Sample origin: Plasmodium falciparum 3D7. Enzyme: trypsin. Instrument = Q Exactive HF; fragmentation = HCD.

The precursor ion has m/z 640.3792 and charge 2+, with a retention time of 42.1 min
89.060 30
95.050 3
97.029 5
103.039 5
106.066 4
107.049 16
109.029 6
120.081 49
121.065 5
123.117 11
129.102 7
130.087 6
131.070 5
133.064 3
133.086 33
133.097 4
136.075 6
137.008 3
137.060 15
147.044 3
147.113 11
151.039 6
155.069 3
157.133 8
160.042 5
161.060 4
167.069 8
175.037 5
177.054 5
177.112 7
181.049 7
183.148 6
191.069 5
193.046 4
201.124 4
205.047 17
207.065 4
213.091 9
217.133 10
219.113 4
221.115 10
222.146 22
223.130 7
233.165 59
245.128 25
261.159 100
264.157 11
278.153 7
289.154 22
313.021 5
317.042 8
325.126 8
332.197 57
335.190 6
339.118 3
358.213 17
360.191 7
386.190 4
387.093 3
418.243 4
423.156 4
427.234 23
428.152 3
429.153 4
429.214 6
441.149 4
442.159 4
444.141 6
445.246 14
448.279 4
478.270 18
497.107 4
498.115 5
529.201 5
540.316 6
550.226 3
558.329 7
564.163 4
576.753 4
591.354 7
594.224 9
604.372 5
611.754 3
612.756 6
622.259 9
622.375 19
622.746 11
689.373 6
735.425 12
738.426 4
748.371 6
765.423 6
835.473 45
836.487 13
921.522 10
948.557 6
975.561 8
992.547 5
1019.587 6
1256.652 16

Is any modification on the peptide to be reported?
None.

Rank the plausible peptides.
1) LFAIPFISLMK (99%)

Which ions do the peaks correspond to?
{"y1": 147.11, "y2": 278.15, "y4": 478.27, "y5": 591.35, "y6": 738.43, "y7": 835.47, "y7 2+": 418.24, "y8": 948.56, "y9": 1019.59, "b2": 261.16, "b3": 332.20, "y1-H2O": 129.10, "y1-NH3": 130.09, "a2": 233.17, "internal IPF": 358.21, "internal PFIS": 445.25, "internal PFISL": 558.33, "internal PFISLM": 689.37, "F immonium": 120.08}

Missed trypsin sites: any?
Missed sites: 0.

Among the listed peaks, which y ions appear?
y1, y2, y4, y5, y6, y7, y8 and y9.